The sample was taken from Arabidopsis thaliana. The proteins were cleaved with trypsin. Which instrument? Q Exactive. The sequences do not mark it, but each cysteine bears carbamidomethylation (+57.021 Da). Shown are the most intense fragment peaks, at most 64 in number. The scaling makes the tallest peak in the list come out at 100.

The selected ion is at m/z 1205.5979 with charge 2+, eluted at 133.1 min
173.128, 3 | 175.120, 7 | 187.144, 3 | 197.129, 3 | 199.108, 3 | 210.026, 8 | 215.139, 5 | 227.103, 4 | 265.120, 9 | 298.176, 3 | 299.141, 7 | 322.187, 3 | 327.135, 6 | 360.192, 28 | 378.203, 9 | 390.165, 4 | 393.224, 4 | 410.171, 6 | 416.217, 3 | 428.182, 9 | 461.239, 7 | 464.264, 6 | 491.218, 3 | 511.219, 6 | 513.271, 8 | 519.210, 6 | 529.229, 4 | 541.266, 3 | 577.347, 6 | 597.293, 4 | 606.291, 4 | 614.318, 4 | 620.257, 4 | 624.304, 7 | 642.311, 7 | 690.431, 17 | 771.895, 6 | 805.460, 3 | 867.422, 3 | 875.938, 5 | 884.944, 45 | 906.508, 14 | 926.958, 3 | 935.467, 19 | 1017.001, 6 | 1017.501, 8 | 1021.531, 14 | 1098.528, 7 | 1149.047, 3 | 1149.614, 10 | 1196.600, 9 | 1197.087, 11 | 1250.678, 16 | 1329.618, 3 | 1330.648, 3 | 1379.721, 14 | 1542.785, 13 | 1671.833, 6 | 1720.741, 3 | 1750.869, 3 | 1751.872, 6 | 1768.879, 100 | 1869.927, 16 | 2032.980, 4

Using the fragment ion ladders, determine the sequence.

For precursor m/z 1205.5979 and charge 2+: neutral mass 2409.181 Da.

y series read C-terminus first; origin at water plus a proton (19.018):
y1 175.120: +156.102 = R
y2 322.187: +147.067 = F
y3 393.224: +71.037 = A
y4 464.264: +71.040 = A
y5 577.347: +113.083 = L/I
y6 690.431: +113.084 = L/I
y7 805.460: +115.029 = D
y8 906.508: +101.048 = T
y9 1021.531: +115.023 = D
y10 1149.614: +128.083 = K
y11 1250.678: +101.064 = T
y12 1379.721: +129.043 = E
y13 1542.785: +163.064 = Y
y14 1671.833: +129.048 = E
y15 1768.879: +97.046 = P
y16 1869.927: +101.048 = T
y17 2032.980: +163.053 = Y
Last y ion to whole peptide (MH+): 377.21 = an open gap

Reading the b ions from the N-terminus, with a proton (1.007) as the start:
b2 215.139: +214.132 = possibly L/I + T (order not shown)
b3 378.203: +163.064 = Y
b4 541.266: +163.063 = Y
b5 642.311: +101.045 = T
b 1720.741: +1078.430 = an open gap

Combined: {214.132}YYTPEYETKDTDLLAAFR. These steps give only the mass of each gap. L = Leu or Ile.

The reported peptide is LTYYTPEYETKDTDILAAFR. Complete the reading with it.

The gap of 214.132 is LT, calculated 214.132.
Total: 2409.174 Da calculated, 2409.181 Da from the precursor.

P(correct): 99%
Peak annotations: [(1768.88, "y15"), (884.94, "y15++"), (360.19, "b3-H2O"), (935.47, "y16++"), (690.43, "y6"), (1250.68, "y11"), (1869.93, "y16"), (906.51, "y8"), (1021.53, "y9"), (1379.72, "y12"), (1542.79, "y13"), (1197.09, "precursor-NH3++"), (1149.61, "y10"), (428.18, "internal TYY"), (378.20, "b3"), (1196.60, "precursor-H2O++"), (265.12, "internal TY"), (1017.50, "y17++ 13C"), (513.27, "a4"), (642.31, "b5"), (299.14, "internal YY-CO"), (1098.53, "y18++"), (175.12, "y1"), (624.30, "b5-H2O"), (1671.83, "y14"), (410.17, "internal TYY-H2O"), (464.26, "y4"), (771.90, "y13++"), (1017.00, "y17++"), (327.14, "internal YY"), (1751.87, "y15-NH3"), (577.35, "y5"), (519.21, "internal PEYE"), (875.94, "y15-H2O++"), (215.14, "b2"), (393.22, "y3"), (390.17, "internal PEY"), (529.23, "internal TYYT"), (227.10, "internal PE"), (2032.98, "y17"), (614.32, "a5"), (620.26, "internal PEYET"), (1149.05, "y19++"), (199.11, "internal TP"), (1750.87, "y15-H2O"), (322.19, "y2"), (541.27, "b4"), (926.96, "y16-NH3++"), (805.46, "y7"), (1720.74, "b14"), (187.14, "a2"), (197.13, "b2-H2O"), (491.22, "internal YTPE")]